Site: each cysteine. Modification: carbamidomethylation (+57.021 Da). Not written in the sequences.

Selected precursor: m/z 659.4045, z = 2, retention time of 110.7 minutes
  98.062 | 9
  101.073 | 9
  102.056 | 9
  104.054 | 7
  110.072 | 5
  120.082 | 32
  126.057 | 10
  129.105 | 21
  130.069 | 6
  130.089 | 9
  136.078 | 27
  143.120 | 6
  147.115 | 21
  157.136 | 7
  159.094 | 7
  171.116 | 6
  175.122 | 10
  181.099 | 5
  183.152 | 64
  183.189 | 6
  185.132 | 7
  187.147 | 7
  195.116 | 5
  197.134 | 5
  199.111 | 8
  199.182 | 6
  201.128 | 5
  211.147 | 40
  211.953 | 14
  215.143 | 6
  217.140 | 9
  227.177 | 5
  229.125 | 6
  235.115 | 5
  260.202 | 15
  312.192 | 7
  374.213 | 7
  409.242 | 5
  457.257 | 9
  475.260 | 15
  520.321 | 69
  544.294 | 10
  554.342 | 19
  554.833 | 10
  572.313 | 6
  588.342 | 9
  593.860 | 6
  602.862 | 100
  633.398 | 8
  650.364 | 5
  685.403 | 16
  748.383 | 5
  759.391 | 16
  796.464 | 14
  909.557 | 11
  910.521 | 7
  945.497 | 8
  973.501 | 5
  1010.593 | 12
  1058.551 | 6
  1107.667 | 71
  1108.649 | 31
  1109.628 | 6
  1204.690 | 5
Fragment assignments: {"y1 +K": 147.115, "y2 +L": 260.202, "y4 +PY": 520.321, "y5 +I": 633.398, "y6 +Y": 796.464, "y7 +I": 909.557, "y8 +T": 1010.593, "y9 +P": 1107.667, "y9++": 554.342, "y10 +P": 1204.690, "y10++": 602.862, "b2 +LP": 211.147, "b4 +PT": 409.242, "b6 +IY": 685.403, "y1-H2O": 129.105, "y1-NH3": 130.089, "y10-H2O++": 593.860, "a2": 183.152, "int PT-CO": 171.116, "int PT-H2O": 181.099, "int TI-CO": 187.147, "int PP": 195.116, "int PT": 199.111, "int TI": 215.143, "int YIP": 374.213, "int PTIY": 475.260, "int PPTIY": 572.313, "int PTIYI": 588.342, "immonium Y": 136.078}
Peptide matches:
  LPPTIYIPYLK - 99%
PTMs: none
Elemental formula: C67H104N12O15
Monoisotopic mass: 1316.7744 Da
Matched intensity: 66%
Bond coverage: 9 of 10
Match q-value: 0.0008
Protein: Nuclear pore complex protein Nup205 (NUP205, Q92621)
Location: 505-515
Taxon: Homo sapiens
Cleavage: one end was not made by the enzyme
Stretches of unproven order: P8-Y9

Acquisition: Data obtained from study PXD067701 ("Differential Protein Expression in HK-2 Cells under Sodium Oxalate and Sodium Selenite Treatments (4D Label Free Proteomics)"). Sample species: Homo sapiens. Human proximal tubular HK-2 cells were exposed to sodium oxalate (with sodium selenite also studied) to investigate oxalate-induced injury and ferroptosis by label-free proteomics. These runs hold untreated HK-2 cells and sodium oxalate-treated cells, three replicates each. Sample conditions: strain: HK-2; material: cells; treatment: sodium oxalate. Protease used: trypsin. Recorded with HCD fragmentation (instrument: Q Exactive).